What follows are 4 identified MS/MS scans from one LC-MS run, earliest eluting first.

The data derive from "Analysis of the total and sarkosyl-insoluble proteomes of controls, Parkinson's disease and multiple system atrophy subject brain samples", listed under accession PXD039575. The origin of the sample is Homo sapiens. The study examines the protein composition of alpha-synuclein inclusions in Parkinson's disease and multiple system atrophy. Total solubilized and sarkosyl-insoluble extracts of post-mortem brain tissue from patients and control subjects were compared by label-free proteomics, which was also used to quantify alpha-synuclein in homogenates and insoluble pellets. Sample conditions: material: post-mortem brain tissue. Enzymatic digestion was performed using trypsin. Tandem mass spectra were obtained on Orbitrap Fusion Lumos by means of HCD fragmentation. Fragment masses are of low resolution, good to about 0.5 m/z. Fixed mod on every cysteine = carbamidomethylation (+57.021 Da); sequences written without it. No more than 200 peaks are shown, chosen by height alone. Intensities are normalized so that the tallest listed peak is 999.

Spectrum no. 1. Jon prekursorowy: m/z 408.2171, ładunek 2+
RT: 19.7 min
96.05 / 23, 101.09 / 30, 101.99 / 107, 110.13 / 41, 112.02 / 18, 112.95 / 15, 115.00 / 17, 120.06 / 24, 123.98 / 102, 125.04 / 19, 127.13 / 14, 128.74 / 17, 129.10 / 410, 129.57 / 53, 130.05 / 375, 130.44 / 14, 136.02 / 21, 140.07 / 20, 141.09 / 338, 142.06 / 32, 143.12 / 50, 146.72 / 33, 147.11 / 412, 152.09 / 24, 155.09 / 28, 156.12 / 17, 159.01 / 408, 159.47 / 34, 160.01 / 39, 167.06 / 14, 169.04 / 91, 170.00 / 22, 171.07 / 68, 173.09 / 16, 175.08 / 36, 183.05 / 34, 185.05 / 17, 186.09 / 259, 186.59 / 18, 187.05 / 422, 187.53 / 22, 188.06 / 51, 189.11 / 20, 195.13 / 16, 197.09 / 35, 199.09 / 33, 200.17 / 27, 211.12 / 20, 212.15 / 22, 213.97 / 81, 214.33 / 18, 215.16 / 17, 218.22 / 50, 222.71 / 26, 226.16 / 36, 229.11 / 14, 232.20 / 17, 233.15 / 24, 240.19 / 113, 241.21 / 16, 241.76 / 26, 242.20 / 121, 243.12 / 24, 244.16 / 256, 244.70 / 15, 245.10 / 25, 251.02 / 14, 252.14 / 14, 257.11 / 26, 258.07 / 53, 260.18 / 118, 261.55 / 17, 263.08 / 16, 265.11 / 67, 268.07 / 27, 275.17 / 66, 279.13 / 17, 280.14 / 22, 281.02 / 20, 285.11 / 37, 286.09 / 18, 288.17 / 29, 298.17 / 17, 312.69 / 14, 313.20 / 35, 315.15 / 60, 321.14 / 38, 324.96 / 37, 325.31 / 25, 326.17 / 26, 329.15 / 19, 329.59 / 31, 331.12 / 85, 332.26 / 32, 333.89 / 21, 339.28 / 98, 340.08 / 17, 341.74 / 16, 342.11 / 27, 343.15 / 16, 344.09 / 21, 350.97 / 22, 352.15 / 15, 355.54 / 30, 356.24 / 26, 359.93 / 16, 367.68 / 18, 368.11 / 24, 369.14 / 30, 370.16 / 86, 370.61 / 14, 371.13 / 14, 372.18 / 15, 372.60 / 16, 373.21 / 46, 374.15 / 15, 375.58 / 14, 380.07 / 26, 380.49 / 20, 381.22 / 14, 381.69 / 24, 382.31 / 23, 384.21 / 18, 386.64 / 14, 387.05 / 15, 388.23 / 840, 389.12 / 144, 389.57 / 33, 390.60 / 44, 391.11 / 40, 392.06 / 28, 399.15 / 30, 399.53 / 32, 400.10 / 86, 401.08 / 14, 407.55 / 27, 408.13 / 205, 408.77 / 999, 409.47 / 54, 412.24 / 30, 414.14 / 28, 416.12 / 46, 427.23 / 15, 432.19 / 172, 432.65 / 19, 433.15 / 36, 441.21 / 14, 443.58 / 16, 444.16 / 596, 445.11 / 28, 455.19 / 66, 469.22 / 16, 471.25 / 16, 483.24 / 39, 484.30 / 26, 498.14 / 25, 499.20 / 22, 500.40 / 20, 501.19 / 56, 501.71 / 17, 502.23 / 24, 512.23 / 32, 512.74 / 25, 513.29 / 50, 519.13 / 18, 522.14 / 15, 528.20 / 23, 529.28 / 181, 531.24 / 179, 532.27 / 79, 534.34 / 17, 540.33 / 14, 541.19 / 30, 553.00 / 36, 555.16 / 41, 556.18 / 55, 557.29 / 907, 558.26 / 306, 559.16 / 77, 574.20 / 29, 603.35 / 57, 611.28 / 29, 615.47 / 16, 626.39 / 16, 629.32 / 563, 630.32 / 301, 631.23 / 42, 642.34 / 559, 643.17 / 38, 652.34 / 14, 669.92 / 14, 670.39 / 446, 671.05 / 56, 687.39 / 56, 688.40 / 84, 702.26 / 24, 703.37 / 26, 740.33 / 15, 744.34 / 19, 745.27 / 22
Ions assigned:
y1 +K: 147.11
y2 +P: 244.16
y5 +GEK: 558.26
y6 +A: 629.32
y7 +D: 744.34
b2 +AD: 187.05
b3 +A: 258.07
b5 +GE: 444.16
y1-H2O: 129.10
y4-H2O^2+: 242.20
b2-H2O: 169.04
b3-H2O: 240.19
a2: 159.01
b5 iso1: 445.11
y5 iso1: 559.16
y6 iso1: 630.32
First choice: ADAGEKPK
Probability correct: 0.98
Error: +1.4 ppm
Intensity explained: 28%
Bonds covered: 6 of 7
Neutral mass: 814.420 Da

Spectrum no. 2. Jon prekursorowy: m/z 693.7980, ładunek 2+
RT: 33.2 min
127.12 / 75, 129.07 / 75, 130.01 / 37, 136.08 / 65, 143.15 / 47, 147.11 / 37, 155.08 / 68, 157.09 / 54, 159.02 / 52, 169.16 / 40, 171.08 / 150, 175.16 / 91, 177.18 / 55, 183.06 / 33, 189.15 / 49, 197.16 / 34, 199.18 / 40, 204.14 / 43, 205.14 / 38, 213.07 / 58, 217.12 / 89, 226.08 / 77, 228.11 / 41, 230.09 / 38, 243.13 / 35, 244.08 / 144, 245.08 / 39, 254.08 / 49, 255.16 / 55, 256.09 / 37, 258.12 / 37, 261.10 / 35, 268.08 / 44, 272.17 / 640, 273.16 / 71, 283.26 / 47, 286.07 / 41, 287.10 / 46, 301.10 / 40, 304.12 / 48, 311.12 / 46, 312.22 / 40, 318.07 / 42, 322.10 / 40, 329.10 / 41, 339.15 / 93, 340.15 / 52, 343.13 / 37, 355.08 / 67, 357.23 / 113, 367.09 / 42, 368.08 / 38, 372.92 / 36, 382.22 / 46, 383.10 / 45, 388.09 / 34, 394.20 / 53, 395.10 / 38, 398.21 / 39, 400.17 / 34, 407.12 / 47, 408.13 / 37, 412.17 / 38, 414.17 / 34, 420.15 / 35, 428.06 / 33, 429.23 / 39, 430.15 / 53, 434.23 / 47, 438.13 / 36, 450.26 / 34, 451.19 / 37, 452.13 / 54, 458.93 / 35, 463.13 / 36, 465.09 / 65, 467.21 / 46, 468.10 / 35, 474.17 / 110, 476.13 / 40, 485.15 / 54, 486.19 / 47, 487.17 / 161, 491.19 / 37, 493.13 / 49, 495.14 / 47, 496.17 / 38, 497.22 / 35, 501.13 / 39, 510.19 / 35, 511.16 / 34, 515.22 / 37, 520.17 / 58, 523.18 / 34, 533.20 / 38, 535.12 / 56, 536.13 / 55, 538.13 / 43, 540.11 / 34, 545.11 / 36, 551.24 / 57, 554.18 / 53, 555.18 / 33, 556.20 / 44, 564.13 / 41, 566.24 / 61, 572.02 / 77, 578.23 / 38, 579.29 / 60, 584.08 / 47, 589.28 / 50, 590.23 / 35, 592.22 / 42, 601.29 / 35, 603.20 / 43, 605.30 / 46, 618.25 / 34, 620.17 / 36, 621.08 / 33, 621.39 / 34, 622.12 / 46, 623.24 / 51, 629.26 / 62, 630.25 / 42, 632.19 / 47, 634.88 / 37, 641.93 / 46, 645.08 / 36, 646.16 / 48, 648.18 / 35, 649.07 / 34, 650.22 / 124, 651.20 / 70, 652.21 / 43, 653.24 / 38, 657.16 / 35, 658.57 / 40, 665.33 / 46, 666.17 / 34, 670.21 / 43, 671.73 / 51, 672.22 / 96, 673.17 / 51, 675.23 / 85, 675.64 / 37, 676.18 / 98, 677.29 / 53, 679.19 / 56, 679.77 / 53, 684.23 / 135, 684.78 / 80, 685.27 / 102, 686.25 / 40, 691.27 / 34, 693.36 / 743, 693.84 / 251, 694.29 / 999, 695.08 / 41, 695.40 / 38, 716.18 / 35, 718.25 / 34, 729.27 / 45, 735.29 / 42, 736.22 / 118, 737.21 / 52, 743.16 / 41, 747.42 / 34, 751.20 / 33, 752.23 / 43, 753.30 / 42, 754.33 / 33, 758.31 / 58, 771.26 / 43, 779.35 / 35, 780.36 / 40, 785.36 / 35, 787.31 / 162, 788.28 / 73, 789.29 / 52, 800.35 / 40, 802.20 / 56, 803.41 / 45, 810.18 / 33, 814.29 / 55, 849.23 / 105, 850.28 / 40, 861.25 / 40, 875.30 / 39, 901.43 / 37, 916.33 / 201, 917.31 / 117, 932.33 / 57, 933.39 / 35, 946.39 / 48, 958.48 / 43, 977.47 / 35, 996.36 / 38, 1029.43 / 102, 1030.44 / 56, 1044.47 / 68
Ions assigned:
y1 +R: 175.16
y2 +P: 272.17
y4 +SD: 474.17
y5 +D: 589.28
y6 +M(+15.99): 736.22
y7 +I: 849.23
b2 +TD: 217.12
b3 +S: 304.12
b5 +SF: 538.13
y1-H2O: 157.09
y2-NH3: 255.16
b3-H2O: 286.07
b5-H2O: 520.17
parent-H2O^2+: 684.78
y6 iso1: 737.21
y7 iso1: 850.28
First choice: TDSSFIM(+15.99)DSDPR
Probability correct: 0.99
Error: +3.3 ppm
Intensity explained: 13%
Bonds covered: 8 of 11
Neutral mass: 1385.581 Da

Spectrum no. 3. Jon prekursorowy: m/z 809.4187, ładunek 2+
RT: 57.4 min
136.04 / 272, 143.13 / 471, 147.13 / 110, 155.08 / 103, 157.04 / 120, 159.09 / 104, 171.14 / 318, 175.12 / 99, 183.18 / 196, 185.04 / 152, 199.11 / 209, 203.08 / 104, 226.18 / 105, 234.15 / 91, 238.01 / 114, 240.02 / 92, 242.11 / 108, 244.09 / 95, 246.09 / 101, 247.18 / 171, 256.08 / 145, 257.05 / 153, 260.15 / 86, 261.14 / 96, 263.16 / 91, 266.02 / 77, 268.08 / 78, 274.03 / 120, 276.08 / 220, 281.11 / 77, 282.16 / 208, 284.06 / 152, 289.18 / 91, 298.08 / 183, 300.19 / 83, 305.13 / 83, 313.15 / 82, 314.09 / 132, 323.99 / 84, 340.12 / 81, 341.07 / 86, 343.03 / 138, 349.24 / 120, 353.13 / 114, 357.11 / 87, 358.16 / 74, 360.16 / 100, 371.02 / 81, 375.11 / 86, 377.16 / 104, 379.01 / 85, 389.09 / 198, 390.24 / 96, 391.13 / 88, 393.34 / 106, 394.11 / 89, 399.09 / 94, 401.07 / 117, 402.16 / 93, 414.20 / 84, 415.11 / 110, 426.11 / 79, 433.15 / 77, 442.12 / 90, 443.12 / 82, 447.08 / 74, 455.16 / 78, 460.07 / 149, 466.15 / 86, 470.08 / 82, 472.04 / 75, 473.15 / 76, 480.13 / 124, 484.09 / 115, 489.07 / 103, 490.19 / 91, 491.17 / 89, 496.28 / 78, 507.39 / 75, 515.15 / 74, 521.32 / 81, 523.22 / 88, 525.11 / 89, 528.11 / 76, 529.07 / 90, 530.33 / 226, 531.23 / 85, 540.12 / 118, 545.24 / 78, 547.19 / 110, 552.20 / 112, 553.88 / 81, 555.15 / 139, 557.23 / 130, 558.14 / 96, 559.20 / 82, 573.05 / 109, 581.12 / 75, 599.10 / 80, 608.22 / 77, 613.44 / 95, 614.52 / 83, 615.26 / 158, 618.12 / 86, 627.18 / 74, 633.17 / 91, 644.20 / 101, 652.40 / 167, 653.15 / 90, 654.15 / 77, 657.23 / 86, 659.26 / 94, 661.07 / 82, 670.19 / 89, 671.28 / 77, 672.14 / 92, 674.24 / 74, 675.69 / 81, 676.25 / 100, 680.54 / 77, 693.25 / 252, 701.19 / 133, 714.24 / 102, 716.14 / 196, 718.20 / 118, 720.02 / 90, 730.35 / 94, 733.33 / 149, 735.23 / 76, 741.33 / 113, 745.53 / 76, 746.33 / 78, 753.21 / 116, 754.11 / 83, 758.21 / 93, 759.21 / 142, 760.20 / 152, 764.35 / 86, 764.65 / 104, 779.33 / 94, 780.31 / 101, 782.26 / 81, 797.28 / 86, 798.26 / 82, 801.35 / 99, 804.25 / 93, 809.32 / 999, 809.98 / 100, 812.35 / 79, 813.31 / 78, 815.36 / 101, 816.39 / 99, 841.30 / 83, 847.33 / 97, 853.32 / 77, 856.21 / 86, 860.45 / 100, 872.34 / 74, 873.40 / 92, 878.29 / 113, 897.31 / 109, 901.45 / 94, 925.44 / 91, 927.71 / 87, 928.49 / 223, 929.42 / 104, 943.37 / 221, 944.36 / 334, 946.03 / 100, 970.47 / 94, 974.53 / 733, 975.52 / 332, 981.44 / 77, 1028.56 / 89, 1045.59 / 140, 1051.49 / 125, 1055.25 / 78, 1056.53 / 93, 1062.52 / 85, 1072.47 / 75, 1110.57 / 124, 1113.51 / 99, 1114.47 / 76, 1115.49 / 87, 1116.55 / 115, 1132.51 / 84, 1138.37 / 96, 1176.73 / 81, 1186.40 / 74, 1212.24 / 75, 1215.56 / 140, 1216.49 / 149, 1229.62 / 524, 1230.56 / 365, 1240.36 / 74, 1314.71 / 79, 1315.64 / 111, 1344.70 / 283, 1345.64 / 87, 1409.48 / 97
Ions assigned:
y1 +K: 147.13
y2 +S: 234.15
y3 +A: 305.13
y4 +Q: 433.15
y6 +FL: 693.25
y7 +A: 764.35
y9 +PL: 974.53
y10 +A: 1045.59
y11 +S: 1132.51
y12 +P: 1229.62
y13 +D: 1344.70
b2 +LC: 274.03
b3 +D: 389.09
b6 +PSA: 644.20
b7 +P: 741.33
b9 +LA: 925.44
b10 +F: 1072.47
b2-H2O: 256.08
b5-H2O: 555.15
a2: 246.09
y9 iso1: 975.52
y12 iso1: 1230.56
y13 iso1: 1345.64
First choice: LCDPSAPLAFLQASK
Probability correct: 0.99
Error: -0.2 ppm
Intensity explained: 18%
Bonds covered: 13 of 14
Neutral mass: 1616.823 Da

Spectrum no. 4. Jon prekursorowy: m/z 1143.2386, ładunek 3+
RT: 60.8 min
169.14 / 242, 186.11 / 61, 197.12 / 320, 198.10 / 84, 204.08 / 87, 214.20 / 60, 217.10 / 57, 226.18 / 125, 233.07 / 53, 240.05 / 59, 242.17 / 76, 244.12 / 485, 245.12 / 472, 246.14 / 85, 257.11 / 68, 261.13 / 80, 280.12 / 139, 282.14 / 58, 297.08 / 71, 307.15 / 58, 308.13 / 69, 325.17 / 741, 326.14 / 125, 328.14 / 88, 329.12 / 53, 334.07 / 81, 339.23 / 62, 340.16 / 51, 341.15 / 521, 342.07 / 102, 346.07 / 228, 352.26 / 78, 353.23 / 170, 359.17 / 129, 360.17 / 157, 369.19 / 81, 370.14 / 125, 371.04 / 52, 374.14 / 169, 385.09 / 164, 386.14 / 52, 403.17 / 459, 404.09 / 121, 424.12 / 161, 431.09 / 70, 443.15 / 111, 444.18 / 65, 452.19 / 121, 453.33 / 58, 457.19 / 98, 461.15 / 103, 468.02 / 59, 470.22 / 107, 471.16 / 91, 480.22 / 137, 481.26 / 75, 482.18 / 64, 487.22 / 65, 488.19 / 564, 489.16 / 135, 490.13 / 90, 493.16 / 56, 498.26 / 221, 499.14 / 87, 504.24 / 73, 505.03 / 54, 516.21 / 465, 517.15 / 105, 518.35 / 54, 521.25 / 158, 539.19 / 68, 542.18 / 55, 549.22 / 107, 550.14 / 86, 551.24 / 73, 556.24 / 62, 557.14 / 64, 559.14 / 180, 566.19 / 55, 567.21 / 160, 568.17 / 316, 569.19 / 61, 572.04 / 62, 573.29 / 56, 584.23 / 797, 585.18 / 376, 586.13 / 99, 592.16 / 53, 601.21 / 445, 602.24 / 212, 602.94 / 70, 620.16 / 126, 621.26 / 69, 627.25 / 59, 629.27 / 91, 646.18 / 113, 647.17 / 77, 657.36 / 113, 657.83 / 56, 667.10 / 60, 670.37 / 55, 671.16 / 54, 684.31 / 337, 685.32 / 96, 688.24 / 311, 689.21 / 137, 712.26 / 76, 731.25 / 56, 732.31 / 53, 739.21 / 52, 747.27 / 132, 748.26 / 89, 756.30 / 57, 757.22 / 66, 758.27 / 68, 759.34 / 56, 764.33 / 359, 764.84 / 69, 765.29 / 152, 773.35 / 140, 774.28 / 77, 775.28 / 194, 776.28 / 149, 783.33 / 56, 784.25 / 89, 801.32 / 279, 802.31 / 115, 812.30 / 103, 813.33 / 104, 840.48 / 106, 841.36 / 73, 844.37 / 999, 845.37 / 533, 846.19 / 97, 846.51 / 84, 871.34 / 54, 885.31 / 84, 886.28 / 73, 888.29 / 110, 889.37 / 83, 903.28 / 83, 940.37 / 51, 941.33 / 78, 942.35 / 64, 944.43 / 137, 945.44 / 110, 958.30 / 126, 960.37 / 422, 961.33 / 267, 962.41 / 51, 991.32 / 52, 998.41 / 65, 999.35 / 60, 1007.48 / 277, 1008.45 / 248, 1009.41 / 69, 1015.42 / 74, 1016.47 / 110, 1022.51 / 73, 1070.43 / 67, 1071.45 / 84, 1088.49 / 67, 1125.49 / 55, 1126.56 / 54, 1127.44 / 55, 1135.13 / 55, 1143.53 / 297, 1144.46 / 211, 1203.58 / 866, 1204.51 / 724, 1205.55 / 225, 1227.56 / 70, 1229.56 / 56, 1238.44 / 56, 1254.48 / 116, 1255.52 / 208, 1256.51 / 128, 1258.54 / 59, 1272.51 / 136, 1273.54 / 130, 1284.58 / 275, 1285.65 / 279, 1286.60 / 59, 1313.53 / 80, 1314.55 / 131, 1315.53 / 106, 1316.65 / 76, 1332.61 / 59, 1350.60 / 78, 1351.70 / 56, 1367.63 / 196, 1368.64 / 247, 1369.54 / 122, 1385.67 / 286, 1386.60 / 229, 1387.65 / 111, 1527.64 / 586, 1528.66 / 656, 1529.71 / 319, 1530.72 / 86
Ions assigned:
y2 +PK: 244.12
y3 +D: 359.17
y4 +Q: 487.22
y5 +P: 584.23
y6 +Y: 747.27
y6^2+: 374.14
y7 +P: 844.37
y8 +Y: 1007.48
y10 +PV: 1203.58
y13 +PVQ: 1527.64
y13^2+: 764.33
b2 +QQ: 257.11
b3 +L: 370.14
b4 +Q: 498.26
b9: 1015.42
b11 +QE: 1272.51
b12 +I: 1385.67
y3-H2O: 341.15
y9-H2O: 1088.49
b2-NH3: 240.05
b4-H2O: 480.22
b8-H2O: 940.37
b9-NH3: 998.41
b10-H2O: 1125.49
b11-NH3: 1255.52
b12-H2O: 1367.63
b12-NH3: 1368.64
y4-NH3 or a4: 470.22
b5-H2O or y5-NH3: 567.21
b4 iso1: 499.14
y7 iso1: 845.37
y10 iso1: 1204.51
b11-NH3 iso1: 1256.51
b11 iso1: 1273.54
b12-NH3 iso1: 1369.54
b12 iso1: 1386.60
y13 iso1: 1528.66
First choice: QQLQSPFEGQEIPM(+15.99)TGIPVQPVYPYPQDPK
Probability correct: 0.90
Error: +3.9 ppm
Intensity explained: 34%
Bonds covered: 15 of 29
Neutral mass: 3426.694 Da